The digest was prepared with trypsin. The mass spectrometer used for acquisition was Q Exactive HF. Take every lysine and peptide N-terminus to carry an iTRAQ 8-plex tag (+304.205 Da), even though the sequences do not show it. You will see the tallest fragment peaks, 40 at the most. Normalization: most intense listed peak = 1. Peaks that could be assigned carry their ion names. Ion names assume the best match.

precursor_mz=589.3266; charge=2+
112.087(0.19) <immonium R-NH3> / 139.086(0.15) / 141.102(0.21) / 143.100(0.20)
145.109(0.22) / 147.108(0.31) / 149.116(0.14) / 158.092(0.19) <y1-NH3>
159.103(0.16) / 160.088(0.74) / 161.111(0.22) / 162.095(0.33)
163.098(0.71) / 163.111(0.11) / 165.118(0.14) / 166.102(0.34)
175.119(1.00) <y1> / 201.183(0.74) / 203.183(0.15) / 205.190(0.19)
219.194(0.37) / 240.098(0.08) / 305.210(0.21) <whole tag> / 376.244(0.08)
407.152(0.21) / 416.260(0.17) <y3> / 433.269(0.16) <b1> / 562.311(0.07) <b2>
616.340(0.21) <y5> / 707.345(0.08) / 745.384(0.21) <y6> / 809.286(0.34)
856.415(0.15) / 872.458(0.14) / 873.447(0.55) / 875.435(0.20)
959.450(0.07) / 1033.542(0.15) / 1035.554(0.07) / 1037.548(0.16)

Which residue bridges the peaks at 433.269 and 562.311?
gap=129.042; residue=glutamate (E); residue mass=129.043

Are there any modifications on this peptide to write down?
No, nothing to report.

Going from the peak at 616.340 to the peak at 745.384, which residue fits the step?
The residue mass of glutamate (E) is 129.043, which matches the gap of 129.044.

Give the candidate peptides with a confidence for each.
  QEAEQLR (confidence 0.98)

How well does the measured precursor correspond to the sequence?
The m/z should be 589.3276 in theory, so the error is -1.6 ppm.

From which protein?
Guanine nucleotide binding protein (G protein), beta polypeptide 2 (A0A3Q1F083), residues 24 to 30 (other genes whose proteins hold it: 3).